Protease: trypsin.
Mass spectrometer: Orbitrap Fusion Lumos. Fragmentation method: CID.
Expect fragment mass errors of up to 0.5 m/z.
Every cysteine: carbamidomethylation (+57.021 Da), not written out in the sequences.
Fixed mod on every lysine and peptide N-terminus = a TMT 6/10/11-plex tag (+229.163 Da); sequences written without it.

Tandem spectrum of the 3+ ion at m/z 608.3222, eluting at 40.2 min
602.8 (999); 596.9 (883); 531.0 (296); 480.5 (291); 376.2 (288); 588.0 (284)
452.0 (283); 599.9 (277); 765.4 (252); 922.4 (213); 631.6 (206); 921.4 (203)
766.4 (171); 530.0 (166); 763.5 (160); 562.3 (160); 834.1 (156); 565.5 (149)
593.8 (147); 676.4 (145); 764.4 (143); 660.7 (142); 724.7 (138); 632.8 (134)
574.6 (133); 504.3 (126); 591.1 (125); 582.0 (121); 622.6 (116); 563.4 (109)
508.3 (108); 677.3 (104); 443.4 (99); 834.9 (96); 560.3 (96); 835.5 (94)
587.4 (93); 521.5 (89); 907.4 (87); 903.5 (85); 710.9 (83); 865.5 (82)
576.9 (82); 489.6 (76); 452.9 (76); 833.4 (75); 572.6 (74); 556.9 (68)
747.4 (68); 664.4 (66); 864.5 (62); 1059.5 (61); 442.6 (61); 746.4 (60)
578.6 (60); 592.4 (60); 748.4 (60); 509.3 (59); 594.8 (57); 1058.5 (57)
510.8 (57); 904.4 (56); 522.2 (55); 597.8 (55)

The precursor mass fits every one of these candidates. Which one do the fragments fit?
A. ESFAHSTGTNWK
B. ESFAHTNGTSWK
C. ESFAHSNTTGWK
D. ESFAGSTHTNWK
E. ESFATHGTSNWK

It is E, ESFATHGTSNWK. Matched b and y ion counts: 9 for A, 10 for B, 7 for C, 9 for D and 17 for E.

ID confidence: near certain, 99%
Fragment assignments: 376.2 y(1) | 452.0 b(6) 2+ | 480.5 b(7) 2+ | 530.0 y(7) 2+ | 531.0 b(8) 2+ | 562.3 y(2) | 664.4 b(4) | 676.4 y(3) | 746.4 y(4)-NH3 | 747.4 b(5)-H2O | 763.5 y(4) | 765.4 b(5) | 864.5 y(5) | 921.4 y(6) | 1058.5 y(7)